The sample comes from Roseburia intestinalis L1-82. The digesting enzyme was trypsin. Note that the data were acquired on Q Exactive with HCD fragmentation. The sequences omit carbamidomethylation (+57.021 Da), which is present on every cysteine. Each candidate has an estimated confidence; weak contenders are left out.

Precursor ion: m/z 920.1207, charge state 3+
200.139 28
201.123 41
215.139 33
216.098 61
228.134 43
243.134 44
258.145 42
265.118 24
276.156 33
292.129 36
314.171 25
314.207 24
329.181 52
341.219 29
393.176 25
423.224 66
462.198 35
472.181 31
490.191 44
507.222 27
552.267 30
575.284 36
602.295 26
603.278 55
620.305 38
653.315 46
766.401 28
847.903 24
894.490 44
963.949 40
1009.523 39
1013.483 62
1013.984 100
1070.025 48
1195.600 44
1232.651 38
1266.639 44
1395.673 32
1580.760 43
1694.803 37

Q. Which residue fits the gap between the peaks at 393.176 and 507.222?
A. The separation is 114.046, consistent with asparagine (N) at residue mass 114.043.

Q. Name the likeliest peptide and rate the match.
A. AGYTNLIVTMNGQEAWDKLTEFEK
Confidence: confident, 99%

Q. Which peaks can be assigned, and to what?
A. 200.139 (internal-NL-CO); 201.123 (internal-VT); 215.139 (internal-LT); 216.098 (internal-TN); 228.134 (internal-NL); 258.145 (y2-H2O); 265.118 (internal-YT); 276.156 (y2); 292.129 (b3); 314.207 (internal-IVT); 329.181 (internal-TNL); 341.219 (internal-NLI); 393.176 (b4); 423.224 (y3); 490.191 (b5-NH3); 507.222 (b5); 552.267 (y4); 602.295 (b6-H2O); 603.278 (b6-NH3); 620.305 (b6); 653.315 (y5); 766.401 (y6); 847.903 (y14²⁺); 894.490 (y7); 963.949 (y16²⁺); 1009.523 (y8); 1013.483 (y17²⁺); 1013.984 (y17²⁺+i); 1070.025 (y18²⁺); 1195.600 (y9); 1266.639 (y10); 1395.673 (y11); 1580.760 (y13); 1694.803 (y14)

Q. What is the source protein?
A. Stage 0 sporulation protein A homolog (cheV, C7G6V9), residues 194 to 217.

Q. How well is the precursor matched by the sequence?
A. Theoretical m/z = 920.1179, thus error = +3.0 ppm.

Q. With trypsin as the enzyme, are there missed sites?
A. Total missed: 1 (after K18).

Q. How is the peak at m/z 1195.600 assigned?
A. The m/z 1195.600 peak is y9, meaning the last 9 residues (WDKLTEFEK), charge 1+.